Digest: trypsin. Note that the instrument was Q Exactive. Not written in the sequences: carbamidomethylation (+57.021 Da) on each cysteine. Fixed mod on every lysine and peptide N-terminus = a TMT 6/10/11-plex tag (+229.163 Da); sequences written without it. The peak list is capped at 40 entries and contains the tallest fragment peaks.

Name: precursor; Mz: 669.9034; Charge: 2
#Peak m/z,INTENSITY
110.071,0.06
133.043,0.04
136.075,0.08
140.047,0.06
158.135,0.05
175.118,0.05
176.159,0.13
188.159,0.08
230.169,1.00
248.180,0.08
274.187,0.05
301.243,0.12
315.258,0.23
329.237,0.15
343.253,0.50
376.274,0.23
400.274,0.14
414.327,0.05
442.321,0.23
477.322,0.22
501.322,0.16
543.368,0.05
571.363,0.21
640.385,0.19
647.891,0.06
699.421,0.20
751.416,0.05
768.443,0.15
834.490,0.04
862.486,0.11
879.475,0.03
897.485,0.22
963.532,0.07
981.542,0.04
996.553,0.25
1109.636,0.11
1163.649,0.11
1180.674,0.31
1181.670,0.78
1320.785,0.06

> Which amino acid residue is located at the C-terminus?
K, that is, lysine.

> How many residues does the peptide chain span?
Residue count: 7.

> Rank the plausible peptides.
1. LVEQYTK (prob. 0.99)

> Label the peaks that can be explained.
  136.08 Imm-Y
  230.17 cleaved tag
  315.26 a1
  343.25 b1
  376.27 y1
  414.33 a2
  442.32 b2
  477.32 y2
  543.37 a3
  571.36 b3
  640.39 y3
  699.42 b4
  751.42 y4-NH3
  768.44 y4
  834.49 a5
  862.49 b5
  879.48 y5-H2O
  897.49 y5
  963.53 b6
  996.55 y6

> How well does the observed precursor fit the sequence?
Against the calculated m/z of 669.9053, the error is -2.8 ppm.